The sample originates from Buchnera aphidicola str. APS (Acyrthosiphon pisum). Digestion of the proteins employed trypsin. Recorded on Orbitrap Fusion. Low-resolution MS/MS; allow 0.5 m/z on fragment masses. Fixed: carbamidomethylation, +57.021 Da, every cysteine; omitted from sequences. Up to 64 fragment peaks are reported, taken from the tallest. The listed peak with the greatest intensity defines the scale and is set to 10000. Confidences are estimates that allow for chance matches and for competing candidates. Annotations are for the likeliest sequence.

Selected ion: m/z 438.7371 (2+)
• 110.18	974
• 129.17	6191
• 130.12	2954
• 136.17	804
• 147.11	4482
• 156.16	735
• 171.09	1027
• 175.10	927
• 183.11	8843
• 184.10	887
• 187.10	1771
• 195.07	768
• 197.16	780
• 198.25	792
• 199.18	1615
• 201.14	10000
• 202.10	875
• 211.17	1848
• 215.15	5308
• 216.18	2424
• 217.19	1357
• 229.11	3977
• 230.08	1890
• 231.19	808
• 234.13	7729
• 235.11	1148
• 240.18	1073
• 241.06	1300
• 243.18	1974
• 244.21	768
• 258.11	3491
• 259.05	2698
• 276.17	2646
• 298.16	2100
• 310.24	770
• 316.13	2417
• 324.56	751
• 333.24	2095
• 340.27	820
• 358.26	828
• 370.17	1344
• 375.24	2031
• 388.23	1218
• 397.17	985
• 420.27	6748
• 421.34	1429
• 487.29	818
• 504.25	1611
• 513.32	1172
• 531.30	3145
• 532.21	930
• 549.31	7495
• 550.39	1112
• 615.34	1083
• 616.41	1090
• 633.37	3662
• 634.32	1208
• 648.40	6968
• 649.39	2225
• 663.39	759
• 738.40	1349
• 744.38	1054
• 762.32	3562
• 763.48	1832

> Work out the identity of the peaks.
147.11: y1 | 234.13: y2 | 333.24: y3 | 420.27: y4 | 549.31: y5 | 648.40: y6 | 324.56: y6 2+ | 229.11: b2 | 129.17: y1-H2O | 211.17: b2-H2O | 310.24: b3-H2O | 201.14: a2 | 421.34: y4 M+1 | 550.39: y5 M+1 | 649.39: y6 M+1

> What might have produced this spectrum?
EVVESVSK (prob. 0.99)

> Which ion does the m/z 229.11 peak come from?
You are looking at b2 at m/z 229.11, which corresponds to the first 2 residues (EV), charge 1+.

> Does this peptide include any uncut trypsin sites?
Missed sites: 0.

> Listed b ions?
b2.